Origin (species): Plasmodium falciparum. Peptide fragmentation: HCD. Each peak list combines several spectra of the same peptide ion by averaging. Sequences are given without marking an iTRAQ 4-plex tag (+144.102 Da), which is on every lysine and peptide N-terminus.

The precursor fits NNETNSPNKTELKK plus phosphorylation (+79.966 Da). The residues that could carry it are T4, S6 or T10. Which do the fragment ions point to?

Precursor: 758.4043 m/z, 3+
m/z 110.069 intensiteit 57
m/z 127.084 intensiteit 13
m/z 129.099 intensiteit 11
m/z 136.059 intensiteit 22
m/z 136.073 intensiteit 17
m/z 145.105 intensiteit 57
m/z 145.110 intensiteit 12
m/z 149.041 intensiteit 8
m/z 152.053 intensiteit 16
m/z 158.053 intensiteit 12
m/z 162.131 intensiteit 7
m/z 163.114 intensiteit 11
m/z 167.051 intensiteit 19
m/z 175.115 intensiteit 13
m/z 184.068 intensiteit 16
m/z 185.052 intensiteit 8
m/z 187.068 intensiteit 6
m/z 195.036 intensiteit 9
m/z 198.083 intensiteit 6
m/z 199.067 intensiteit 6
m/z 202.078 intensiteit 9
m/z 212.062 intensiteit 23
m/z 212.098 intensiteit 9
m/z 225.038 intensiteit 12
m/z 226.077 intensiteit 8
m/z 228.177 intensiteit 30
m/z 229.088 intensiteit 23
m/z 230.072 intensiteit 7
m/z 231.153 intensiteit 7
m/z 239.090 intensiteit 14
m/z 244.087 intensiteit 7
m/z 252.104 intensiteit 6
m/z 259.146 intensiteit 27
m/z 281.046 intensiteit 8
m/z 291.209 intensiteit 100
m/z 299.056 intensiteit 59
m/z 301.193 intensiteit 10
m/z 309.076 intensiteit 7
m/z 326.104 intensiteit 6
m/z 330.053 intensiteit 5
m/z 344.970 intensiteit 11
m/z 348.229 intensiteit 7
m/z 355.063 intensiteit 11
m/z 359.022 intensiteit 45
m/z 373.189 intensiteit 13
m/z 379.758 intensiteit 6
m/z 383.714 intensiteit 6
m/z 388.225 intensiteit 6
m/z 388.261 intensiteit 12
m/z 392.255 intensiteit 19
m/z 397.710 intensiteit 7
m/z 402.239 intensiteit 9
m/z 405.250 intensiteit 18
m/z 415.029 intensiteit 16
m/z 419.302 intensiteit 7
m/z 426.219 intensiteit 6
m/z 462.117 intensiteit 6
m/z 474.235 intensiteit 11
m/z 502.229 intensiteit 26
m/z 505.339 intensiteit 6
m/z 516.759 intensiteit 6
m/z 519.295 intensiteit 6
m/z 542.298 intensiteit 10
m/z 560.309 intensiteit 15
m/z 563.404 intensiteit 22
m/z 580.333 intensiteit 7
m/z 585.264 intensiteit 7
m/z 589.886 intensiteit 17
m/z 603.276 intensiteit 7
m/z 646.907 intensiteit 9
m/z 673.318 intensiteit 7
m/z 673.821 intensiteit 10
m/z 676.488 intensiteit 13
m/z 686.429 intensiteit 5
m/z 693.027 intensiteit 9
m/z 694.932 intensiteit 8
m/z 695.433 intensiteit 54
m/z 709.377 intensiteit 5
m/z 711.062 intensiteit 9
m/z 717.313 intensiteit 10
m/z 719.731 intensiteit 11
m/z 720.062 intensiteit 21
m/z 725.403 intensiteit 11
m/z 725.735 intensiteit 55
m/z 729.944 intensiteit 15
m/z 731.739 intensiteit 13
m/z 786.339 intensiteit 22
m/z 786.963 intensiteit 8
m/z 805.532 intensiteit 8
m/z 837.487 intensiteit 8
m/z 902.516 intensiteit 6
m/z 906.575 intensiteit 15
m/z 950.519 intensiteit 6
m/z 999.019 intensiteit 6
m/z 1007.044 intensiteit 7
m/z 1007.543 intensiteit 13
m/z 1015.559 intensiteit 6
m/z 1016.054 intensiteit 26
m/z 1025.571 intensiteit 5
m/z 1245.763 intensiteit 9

Ion(s) b_4 at 603.276 and b_5 at 717.313: match for S6, no match for T4. Checked against y_6^2 at 589.886, y_8^2 at 695.433 and y_5 at 906.575: S6 fits, no fit for T10. Site: S6. Peptide: NNETNS(ph)PNKTELKK.

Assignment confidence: near certain
Fragment assignments: 145.11 = tag ion; 231.15 = a_1; 259.15 = b_1; 291.21 = y_1; 373.19 = b_2; 474.24 = a_3; 502.23 = b_3; 563.40 = y_2; 585.26 = b_4-H2O; 589.89 = y_6^2; 603.28 = b_4; 646.91 = y_7^2; 676.49 = y_3; 686.43 = y_8-H2O^2; 695.43 = y_8^2; 717.31 = b_5; 725.74 = prec-H3PO4^3; 729.94 = y_9-H3PO4^2; 786.34 = b_6-H3PO4; 786.96 = y_10-H3PO4^2; 805.53 = y_4; 837.49 = y_11-H3PO4^2; 906.58 = y_5; 999.02 = y_13-H2O^2